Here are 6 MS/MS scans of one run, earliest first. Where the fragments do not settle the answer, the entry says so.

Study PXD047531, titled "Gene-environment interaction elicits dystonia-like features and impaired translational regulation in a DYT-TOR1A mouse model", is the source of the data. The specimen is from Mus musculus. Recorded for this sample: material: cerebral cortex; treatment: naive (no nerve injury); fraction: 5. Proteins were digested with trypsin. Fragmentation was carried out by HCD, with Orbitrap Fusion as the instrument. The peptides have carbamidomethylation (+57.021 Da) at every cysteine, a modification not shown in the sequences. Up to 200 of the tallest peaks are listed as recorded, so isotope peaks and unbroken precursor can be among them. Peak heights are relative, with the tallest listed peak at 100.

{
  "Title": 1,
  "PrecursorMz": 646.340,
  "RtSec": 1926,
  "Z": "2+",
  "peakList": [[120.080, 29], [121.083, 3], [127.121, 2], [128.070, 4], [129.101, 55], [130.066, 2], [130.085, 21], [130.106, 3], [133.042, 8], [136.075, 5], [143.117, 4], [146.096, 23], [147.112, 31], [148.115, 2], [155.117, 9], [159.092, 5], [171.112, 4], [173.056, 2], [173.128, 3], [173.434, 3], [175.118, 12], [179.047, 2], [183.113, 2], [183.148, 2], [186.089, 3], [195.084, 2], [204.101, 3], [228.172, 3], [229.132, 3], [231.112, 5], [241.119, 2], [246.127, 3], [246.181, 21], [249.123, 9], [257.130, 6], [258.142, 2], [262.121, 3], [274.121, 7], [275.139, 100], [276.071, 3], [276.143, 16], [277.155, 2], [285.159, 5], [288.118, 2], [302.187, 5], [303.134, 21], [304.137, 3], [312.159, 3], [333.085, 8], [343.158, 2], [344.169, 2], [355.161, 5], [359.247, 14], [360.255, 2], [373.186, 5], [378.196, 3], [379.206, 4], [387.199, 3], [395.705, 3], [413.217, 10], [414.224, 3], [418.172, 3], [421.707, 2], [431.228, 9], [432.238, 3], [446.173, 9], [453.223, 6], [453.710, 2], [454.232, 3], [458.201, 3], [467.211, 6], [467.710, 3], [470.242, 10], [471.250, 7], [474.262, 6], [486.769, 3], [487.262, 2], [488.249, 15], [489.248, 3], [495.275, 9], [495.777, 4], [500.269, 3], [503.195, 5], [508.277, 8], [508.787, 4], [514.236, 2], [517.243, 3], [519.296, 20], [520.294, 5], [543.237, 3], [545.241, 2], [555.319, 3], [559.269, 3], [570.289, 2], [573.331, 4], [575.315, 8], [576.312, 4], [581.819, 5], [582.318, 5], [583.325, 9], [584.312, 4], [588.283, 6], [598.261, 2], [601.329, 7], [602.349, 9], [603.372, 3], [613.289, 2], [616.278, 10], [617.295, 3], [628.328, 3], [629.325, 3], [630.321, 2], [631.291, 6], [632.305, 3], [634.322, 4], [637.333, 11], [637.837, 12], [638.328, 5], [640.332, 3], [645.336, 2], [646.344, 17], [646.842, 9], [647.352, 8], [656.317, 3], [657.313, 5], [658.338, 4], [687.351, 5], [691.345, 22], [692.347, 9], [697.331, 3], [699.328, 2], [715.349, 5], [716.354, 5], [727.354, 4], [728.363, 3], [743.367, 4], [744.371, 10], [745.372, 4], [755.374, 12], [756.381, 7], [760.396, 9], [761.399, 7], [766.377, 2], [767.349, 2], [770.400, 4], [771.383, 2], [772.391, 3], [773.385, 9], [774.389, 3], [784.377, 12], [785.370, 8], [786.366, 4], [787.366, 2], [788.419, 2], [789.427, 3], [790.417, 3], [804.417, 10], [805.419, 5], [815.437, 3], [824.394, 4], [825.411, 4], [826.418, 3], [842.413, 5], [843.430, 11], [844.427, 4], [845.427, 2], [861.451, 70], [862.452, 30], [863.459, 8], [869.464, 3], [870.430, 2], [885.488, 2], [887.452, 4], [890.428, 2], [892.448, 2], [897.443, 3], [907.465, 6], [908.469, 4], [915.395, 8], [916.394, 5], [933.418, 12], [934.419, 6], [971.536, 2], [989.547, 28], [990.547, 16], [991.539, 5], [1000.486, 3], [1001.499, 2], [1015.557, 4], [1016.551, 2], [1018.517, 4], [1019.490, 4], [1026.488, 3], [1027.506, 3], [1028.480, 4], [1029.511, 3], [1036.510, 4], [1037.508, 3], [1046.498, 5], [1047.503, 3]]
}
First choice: (+26)-EFKGLGDCLVK
Match confidence: favoured, 70%
Other candidates: n/a
Observed mass: 1290.665 Da
Marked peaks: y1 +K (147.112); y2 +V (246.181); y4 +CL (519.296); y5 +D (634.322); y6 +G (691.345); y8 +GL (861.451); y9 +K (989.547); y9 2+ (495.275); b2 +(+26)-EF (303.134); b3 +K (431.228); b4 +G (488.249); b5 +L (601.329); b7 +GD (773.385); b7 2+ (387.199); b8 +C (933.418); b8 2+ (467.211); b9 +L (1046.498); y1-H2O (129.101); y1-NH3 (130.085); y2-H2O (228.172); y5-NH3 (617.295); y8-H2O (843.430); y9-H2O (971.536); y9-NH3 2+ (486.769); b3-H2O (413.217); b4-H2O (470.242); b5-H2O (583.325); b5-NH3 (584.312); b7-H2O (755.374); b7-H2O 2+ (378.196); b8-H2O (915.395); b8-H2O 2+ (458.201); b9-H2O (1028.480); a1 (128.070); a2 (275.139); precursor-H2O 2+ (637.333); precursor 2+ (646.344); internal GL-CO (143.117); internal GL (171.112); internal GD (173.056); internal CL-CO (246.127); internal CL (274.121); internal GDC (333.085); internal GLGD (343.158); internal LGDC (446.173); imm F (120.080); imm C(cam) (133.042); imm F iso1 (121.083); y1-H2O iso1 (130.106); y1 iso1 (148.115); a2 iso1 (276.143); b2 iso1 (304.137); b3-H2O iso1 (414.224); b8 2+ iso1 (467.710); y9 2+ iso1 (495.777); precursor-H2O 2+ iso1 (637.837); precursor 2+ iso1 (646.842); y6 iso1 (692.347); b7-H2O iso1 (756.381); b7 iso1 (774.389); y8-H2O iso1 (844.427); y8-H2O iso2 (845.427); y8 iso1 (862.452); y8 iso2 (863.459); b8-H2O iso1 (916.394); b8 iso1 (934.419); y9 iso1 (990.547); b9 iso1 (1047.503)

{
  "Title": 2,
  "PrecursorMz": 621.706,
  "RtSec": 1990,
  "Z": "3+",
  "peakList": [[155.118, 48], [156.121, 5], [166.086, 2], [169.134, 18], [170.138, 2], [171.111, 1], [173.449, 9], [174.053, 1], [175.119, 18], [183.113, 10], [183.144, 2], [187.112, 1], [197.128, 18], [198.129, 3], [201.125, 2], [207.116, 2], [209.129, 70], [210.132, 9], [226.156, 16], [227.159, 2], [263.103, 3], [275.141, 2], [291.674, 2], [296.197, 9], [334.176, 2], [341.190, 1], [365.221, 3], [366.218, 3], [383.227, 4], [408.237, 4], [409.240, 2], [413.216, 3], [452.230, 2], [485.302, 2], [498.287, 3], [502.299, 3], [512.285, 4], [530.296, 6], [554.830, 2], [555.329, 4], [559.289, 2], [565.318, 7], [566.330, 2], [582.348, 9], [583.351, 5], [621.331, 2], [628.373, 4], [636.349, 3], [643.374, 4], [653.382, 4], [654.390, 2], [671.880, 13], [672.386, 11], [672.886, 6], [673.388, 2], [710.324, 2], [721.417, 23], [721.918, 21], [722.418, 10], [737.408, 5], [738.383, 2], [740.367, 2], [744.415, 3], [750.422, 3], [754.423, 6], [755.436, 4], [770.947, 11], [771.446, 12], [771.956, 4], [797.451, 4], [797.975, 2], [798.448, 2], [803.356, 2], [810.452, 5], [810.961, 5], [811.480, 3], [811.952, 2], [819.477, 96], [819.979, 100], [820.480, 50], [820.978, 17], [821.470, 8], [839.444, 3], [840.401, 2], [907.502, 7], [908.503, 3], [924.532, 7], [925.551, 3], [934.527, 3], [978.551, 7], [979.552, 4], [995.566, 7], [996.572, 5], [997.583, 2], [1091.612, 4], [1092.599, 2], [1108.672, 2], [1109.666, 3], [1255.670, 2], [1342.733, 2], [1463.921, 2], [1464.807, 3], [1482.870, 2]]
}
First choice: (+26)-AKPVVSFIAGITAPPGRR
Match confidence: favoured, 80%
Other candidates: n/a
Observed mass: 1862.096 Da
Marked peaks: y1 +R (175.119); y4 +PGR (485.302); y5 +P (582.348); y5 2+ (291.674); y6 +A (653.382); y7 +T (754.423); y9 +GI (924.532); y10 +A (995.566); y10 2+ (498.287); y11 +I (1108.672); y11 2+ (554.830); y12 2+ +F (628.373); y13 +S (1342.733); y13 2+ (671.880); y14 2+ +V (721.417); y15 2+ +V (770.947); y16 2+ +P (819.477); b2 +(+26)-AK (226.156); b7 (755.436); b11 (1109.666); b11 2+ (555.329); y5-NH3 (565.318); y6-NH3 (636.349); y7-NH3 (737.408); y9-NH3 (907.502); y10-NH3 (978.551); y11-NH3 (1091.612); y16-H2O 2+ (810.452); b2-NH3 (209.129); internal PV-CO (169.134); internal GI (171.111); internal PV (197.128); internal PVV (296.197); internal VSF (334.176); internal PVVS (383.227); internal PVVSF (530.296); internal PVVSFI (643.374); internal PV-CO iso1 (170.138); b2-NH3 iso1 (210.132); b2 iso1 (227.159); y5 iso1 (583.351); y6 iso1 (654.390); y13 2+ iso1 (672.386); y13 2+ iso2 (672.886); y13 2+ iso3 (673.388); y14 2+ iso1 (721.918); y14 2+ iso2 (722.418); y15 2+ iso1 (771.446); y16-H2O 2+ iso1 (810.961); y16 2+ iso1 (819.979); y16 2+ iso2 (820.480); y16 2+ iso3 (820.978); y9-NH3 iso1 (908.503); y10-NH3 iso1 (979.552); y10 iso1 (996.572); y10 iso2 (997.583)

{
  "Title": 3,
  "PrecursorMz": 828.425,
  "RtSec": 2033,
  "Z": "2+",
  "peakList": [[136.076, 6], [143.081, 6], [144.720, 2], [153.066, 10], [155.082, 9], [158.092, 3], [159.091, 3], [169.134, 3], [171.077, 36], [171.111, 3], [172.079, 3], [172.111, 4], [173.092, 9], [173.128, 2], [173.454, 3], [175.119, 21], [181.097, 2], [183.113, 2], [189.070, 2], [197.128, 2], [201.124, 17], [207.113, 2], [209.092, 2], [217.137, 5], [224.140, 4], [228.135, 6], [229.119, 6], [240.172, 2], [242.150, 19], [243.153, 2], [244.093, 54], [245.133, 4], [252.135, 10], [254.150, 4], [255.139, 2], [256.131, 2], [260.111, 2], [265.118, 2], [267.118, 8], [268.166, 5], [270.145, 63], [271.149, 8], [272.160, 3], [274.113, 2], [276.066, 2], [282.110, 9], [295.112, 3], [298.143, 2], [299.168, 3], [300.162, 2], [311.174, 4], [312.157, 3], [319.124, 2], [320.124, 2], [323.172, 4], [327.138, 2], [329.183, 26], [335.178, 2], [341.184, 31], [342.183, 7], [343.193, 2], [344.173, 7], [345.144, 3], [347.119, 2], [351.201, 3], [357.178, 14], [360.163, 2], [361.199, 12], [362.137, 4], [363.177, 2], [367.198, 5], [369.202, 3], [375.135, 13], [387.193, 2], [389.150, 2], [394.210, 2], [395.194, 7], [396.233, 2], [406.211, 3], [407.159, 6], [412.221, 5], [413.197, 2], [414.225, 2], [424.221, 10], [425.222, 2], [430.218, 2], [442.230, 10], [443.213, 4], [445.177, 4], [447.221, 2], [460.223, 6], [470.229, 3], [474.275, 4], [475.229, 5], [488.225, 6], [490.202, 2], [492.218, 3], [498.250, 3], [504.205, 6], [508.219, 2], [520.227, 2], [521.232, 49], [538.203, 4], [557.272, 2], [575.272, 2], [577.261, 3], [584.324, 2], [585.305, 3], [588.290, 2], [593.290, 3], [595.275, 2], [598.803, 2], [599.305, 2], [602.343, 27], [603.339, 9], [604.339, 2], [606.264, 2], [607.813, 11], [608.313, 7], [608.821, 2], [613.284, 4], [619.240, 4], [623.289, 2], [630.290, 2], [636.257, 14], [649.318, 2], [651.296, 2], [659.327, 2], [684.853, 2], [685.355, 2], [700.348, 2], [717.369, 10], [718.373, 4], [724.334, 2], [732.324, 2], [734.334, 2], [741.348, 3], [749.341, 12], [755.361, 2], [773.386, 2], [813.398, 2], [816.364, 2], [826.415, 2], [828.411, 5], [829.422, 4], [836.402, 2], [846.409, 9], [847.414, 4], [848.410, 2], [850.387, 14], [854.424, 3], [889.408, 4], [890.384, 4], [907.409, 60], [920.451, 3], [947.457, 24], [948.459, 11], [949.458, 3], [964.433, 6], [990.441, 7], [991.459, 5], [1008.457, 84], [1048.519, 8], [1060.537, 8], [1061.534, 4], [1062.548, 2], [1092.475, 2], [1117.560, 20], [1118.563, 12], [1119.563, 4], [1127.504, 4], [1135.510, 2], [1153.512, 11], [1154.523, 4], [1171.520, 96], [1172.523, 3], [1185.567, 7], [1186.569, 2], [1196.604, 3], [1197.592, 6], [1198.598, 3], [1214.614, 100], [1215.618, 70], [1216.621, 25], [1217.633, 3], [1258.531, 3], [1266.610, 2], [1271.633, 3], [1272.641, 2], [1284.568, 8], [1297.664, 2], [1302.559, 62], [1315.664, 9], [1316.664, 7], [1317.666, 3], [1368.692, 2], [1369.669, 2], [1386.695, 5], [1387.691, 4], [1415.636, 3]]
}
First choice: (ac)-AGVATPGLTEDQLWR
Match confidence: favoured, 75%
Other candidates: n/a
Observed mass: 1654.835 Da
Marked peaks: y1 +R (175.119); y2 +W (361.199); y4 +QL (602.343); y5 +D (717.369); y6 +E (846.409); y7 +T (947.457); y8 +L (1060.537); y9 +G (1117.560); y10 +P (1214.614); y10 2+ (607.813); y11 +T (1315.664); y12 +A (1386.695); b2 +(ac)-AG (171.077); b3 +V (270.145); b4 +A (341.184); b5 +T (442.230); y1-NH3 (158.092); y2-NH3 (344.173); y5-NH3 (700.348); y10-H2O (1196.604); y10-NH3 (1197.592); y10-H2O 2+ (598.803); y10-NH3 2+ (599.305); y11-H2O (1297.664); y12-H2O (1368.692); y12-NH3 (1369.669); y12-H2O 2+ (684.853); b2-H2O (153.066); b3-H2O (252.135); b4-H2O (323.172); b5-H2O (424.221); a2 (143.081); a3 (242.150); internal GVA (228.135); internal VAT-H2O (254.150); internal TPG (256.131); internal PGL (268.166); internal VAT (272.160); internal GVAT (329.183); internal DQL (357.178); internal PGLTED (613.284); imm W (159.091); b2 iso1 (172.079); a3 iso1 (243.153); b3 iso1 (271.149); b5-H2O iso1 (425.222); y10 2+ iso1 (608.313); y12-H2O 2+ iso1 (685.355); y5 iso1 (718.373); y6 iso1 (847.414); y6 iso2 (848.410); y7 iso1 (948.459); y7 iso2 (949.458); y8 iso1 (1061.534); y9 iso1 (1118.563); y9 iso2 (1119.563); y10-NH3 iso1 (1198.598); y10 iso1 (1215.618); y10 iso2 (1216.621); y10 iso3 (1217.633); y11 iso1 (1316.664); y11 iso2 (1317.666); y12 iso1 (1387.691)

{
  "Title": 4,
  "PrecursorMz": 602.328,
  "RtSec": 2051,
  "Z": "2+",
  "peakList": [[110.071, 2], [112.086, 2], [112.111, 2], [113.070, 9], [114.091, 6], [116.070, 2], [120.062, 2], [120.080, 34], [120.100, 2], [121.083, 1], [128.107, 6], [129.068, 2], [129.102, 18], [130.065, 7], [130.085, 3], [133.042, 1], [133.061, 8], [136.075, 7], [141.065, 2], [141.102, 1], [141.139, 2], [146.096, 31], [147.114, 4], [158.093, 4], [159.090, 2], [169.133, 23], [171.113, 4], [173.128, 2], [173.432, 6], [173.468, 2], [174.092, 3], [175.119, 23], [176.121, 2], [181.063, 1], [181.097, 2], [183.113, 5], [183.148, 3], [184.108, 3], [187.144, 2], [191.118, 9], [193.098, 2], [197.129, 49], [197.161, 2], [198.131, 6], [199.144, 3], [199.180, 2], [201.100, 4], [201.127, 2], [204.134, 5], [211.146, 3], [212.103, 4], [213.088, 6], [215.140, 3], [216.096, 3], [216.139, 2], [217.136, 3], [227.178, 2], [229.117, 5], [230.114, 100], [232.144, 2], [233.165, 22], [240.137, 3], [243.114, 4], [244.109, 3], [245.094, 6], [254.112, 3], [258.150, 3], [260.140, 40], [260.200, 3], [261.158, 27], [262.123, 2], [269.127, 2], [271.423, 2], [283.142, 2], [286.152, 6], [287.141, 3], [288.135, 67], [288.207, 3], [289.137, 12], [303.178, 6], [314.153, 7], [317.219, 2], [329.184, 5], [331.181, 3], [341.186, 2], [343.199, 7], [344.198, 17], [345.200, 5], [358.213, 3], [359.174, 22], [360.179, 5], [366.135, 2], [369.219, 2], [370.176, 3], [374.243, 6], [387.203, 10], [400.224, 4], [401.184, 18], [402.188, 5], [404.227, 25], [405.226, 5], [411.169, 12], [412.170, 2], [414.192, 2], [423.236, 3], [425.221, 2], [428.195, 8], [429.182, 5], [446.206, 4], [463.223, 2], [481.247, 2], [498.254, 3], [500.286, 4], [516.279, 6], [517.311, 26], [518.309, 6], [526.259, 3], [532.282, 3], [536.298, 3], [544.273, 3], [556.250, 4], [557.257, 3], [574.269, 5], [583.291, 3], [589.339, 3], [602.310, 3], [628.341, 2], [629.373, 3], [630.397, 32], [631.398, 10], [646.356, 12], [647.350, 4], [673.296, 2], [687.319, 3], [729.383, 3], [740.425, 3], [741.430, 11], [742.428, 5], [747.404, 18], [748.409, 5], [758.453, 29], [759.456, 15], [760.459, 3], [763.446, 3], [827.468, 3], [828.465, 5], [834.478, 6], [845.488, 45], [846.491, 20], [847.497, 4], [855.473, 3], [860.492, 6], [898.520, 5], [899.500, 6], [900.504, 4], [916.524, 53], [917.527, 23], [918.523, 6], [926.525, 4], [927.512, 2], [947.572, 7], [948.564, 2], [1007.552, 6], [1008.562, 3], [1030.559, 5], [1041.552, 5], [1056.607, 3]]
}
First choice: (+26)-FNASQLITQR
Match confidence: probable, 90%
Other candidates: n/a
Observed mass: 1202.641 Da
Residues the ladder does not order: none
Marked peaks: y1 +R (175.119); y2 +Q (303.178); y3 +T (404.227); y4 +I (517.311); y5 +L (630.397); y6 +Q (758.453); y7 +S (845.488); y8 +A (916.524); y9 +N (1030.559); b1 +(+26)-F (174.092); b2 +N (288.135); b3 +A (359.174); b4 +S (446.206); b5 +Q (574.269); y1-NH3 (158.093); y2-NH3 (286.152); y3-NH3 (387.203); y4-NH3 (500.286); y6-NH3 (741.430); y7-H2O (827.468); y7-NH3 (828.465); y8-H2O (898.520); y8-NH3 (899.500); b4-H2O (428.195); b4-NH3 (429.182); b5-H2O (556.250); a1 (146.096); a2 (260.140); a3 (331.181); internal IT-CO (187.144); internal IT-H2O (197.129); internal LI-CO (199.180); internal TQ-H2O (212.103); internal IT (215.140); internal LI (227.178); internal TQ (230.114); internal SQL (329.184); internal ITQ (343.199); imm R-NH3 (112.086); imm F (120.080); imm F iso1 (121.083); y1 iso1 (176.121); internal IT-H2O iso1 (198.131); b2 iso1 (289.137); b3 iso1 (360.179); b5-H2O iso1 (557.257); y5 iso1 (631.398); y6-NH3 iso1 (742.428); y6 iso1 (759.456); y6 iso2 (760.459); y7 iso1 (846.491); y7 iso2 (847.497); y8-NH3 iso1 (900.504); y8 iso1 (917.527); y8 iso2 (918.523)

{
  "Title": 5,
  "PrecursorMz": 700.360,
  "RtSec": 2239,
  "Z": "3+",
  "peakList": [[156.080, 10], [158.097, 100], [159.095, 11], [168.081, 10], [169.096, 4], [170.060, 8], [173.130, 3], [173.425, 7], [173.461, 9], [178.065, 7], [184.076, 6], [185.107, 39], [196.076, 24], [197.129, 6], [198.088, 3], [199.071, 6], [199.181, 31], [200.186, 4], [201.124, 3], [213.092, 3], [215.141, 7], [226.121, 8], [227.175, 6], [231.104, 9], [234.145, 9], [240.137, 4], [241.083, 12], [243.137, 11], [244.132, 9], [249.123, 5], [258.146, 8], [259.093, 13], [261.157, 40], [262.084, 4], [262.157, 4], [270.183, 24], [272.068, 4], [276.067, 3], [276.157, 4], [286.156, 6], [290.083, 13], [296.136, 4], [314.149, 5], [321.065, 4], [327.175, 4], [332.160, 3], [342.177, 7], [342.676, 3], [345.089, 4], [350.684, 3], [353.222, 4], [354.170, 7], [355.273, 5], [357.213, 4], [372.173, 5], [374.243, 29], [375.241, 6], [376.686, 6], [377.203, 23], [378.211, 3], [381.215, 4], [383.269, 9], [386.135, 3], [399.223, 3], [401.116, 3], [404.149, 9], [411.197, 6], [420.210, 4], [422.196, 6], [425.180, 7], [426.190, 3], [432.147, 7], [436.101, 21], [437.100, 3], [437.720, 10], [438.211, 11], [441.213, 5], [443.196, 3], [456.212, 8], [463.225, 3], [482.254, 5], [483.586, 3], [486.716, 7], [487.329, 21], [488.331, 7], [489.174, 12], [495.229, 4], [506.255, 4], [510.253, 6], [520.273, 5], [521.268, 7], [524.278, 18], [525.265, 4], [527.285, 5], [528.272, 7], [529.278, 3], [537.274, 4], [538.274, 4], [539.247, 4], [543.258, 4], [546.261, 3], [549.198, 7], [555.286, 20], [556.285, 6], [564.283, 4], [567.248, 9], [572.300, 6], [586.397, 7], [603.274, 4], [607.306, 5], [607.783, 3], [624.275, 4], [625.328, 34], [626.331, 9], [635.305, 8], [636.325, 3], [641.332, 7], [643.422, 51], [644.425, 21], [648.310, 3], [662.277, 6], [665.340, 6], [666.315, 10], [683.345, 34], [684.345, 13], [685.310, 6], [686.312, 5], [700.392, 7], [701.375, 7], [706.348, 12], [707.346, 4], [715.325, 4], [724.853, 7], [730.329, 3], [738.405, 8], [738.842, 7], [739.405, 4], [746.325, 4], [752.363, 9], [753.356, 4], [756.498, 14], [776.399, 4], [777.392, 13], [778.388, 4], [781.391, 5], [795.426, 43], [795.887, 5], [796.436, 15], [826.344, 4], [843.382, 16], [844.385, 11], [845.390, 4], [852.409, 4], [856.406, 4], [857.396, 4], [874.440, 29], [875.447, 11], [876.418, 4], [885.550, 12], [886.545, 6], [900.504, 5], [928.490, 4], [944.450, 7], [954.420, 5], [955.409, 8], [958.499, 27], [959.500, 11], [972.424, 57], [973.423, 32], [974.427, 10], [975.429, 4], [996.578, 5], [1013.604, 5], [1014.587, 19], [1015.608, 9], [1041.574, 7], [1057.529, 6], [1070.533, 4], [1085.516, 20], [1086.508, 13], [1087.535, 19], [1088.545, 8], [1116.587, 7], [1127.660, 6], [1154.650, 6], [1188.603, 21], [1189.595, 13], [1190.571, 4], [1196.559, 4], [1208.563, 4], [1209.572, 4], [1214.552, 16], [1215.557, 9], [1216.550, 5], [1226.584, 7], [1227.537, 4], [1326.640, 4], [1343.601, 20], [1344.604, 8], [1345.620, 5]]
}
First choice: (+26)-KGDEVQCEIEELGVIINK
Match confidence: uncertain, 55%
Other candidates: n/a
Observed mass: 2098.058 Da
Marked peaks: y2 +NK (261.157); y3 +I (374.243); y4 +I (487.329); y5 +V (586.397); y6 +G (643.422); y7 +L (756.498); y8 +E (885.550); y9 +E (1014.587); y10 +I (1127.660); b3 +(+26)-KGD (327.175); b4 +E (456.212); b5 +V (555.286); b6 +Q (683.345); b6 2+ (342.177); b7 +C (843.382); b7 2+ (422.196); b8 +E (972.424); b8 2+ (486.716); b9 +I (1085.516); b9 2+ (543.258); b10 +E (1214.552); b10 2+ (607.783); b11 +E (1343.601); y2-NH3 (244.132); y3-NH3 (357.213); y9-H2O (996.578); b4-H2O (438.211); b5-H2O (537.274); b6-H2O (665.340); b6-NH3 (666.315); b7-NH3 (826.344); b8-H2O (954.420); b8-NH3 (955.409); b10-H2O (1196.559); a5 (527.285); internal LGV (270.183); internal LGVI (383.269); b6 2+ iso1 (342.676); y4 iso1 (488.331); b5 iso1 (556.285); y6 iso1 (644.425); b6 iso1 (684.345); b7 iso1 (844.385); b7 iso2 (845.390); y8 iso1 (886.545); b8 iso1 (973.423); b8 iso2 (974.427); b8 iso3 (975.429); b10 iso1 (1215.557); b10 iso2 (1216.550); b11 iso1 (1344.604)

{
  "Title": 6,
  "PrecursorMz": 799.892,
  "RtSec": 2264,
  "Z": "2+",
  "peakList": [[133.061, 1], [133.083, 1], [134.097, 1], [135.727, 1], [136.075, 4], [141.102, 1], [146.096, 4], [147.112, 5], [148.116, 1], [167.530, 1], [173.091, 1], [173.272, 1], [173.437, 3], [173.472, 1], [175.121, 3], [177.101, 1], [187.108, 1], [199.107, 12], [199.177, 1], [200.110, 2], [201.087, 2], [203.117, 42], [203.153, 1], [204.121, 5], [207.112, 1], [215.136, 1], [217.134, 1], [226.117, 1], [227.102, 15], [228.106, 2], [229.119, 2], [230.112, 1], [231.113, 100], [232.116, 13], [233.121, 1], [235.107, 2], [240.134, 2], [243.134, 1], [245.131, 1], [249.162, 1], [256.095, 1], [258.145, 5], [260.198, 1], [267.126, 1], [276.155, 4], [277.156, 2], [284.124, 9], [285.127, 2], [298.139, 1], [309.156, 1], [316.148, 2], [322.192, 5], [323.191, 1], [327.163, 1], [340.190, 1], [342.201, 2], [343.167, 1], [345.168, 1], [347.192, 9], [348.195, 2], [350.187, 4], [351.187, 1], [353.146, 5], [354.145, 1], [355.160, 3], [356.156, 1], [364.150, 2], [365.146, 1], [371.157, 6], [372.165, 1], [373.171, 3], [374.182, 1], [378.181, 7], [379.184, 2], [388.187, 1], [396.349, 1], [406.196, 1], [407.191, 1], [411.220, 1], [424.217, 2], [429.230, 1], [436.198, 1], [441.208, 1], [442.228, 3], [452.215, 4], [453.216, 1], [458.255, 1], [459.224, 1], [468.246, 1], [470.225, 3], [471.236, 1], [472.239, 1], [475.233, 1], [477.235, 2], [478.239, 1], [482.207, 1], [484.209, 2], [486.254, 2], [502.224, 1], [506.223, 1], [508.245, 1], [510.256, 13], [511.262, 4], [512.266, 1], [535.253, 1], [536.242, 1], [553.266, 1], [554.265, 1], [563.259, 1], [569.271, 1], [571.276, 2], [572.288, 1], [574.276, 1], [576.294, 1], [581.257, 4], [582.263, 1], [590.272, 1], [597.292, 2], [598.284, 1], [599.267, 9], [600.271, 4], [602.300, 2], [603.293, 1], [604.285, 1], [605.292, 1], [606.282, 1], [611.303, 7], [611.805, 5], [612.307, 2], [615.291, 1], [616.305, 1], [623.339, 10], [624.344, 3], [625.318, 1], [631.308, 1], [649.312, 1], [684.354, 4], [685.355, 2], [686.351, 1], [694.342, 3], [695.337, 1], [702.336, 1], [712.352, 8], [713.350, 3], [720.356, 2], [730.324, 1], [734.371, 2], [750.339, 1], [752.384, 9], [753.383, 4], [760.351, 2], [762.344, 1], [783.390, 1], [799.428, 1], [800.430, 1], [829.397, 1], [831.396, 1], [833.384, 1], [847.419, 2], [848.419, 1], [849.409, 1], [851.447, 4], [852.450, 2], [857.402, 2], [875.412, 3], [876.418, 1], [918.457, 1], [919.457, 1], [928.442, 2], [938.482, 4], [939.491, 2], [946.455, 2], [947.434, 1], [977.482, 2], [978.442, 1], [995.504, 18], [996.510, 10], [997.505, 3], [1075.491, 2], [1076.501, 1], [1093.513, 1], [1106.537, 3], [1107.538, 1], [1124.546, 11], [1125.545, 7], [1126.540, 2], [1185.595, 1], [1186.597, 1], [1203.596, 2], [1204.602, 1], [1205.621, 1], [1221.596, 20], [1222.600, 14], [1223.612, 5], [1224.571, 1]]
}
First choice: (+26)-FGFPEGSVELYAEK
Match confidence: probable, 85%
Other candidates: n/a
Observed mass: 1597.769 Da
Residues the ladder does not order: F1-G2
Marked peaks: y1 +K (147.112); y2 +E (276.155); y3 +A (347.192); y4 +Y (510.256); y5 +L (623.339); y6 +E (752.384); y7 +V (851.447); y8 +S (938.482); y9 +G (995.504); y10 +E (1124.546); y11 +P (1221.596); y11 2+ (611.303); b2 +(+26)-FG (231.113); b3 +F (378.181); b4 +P (475.233); y2-H2O (258.145); y6-H2O (734.371); y10-H2O (1106.537); y11-H2O (1203.596); y11-H2O 2+ (602.300); b7-H2O (730.324); a1 (146.096); a2 (203.117); a3 (350.187); internal AE-CO (173.091); internal SV (187.108); internal PE-CO (199.107); internal AE (201.087); internal YA-CO (207.112); internal PE (227.102); internal VE (229.119); internal YA (235.107); internal EL (243.134); internal LY-CO (249.162); internal LY (277.156); internal PEG (284.124); internal SVE-H2O (298.139); internal SVE (316.148); internal VEL (342.201); internal YAE (364.150); internal PEGS (371.157); internal EGSV (373.171); internal ELY-H2O (388.187); internal ELY (406.196); internal PEGSV (470.225); internal ELYA (477.235); internal PEGSVE (599.267); imm Y (136.075); y1 iso1 (148.116); internal PE-CO iso1 (200.110); a2 iso1 (204.121); internal PE iso1 (228.106); b2 iso1 (232.116); b2 iso2 (233.121); internal PEG iso1 (285.127); y3 iso1 (348.195); a3 iso1 (351.187); b3 iso1 (379.184); internal ELYA iso1 (478.239); y4 iso1 (511.262); y4 iso2 (512.266); internal PEGSVE iso1 (600.271); y11 2+ iso1 (611.805); y11 2+ iso2 (612.307); y5 iso1 (624.344); y6 iso1 (753.383); y7 iso1 (852.450); y8 iso1 (939.491); y9 iso1 (996.510); y9 iso2 (997.505); y10-H2O iso1 (1107.538); y10 iso1 (1125.545); y10 iso2 (1126.540); y11-H2O iso1 (1204.602); y11 iso1 (1222.600); y11 iso2 (1223.612)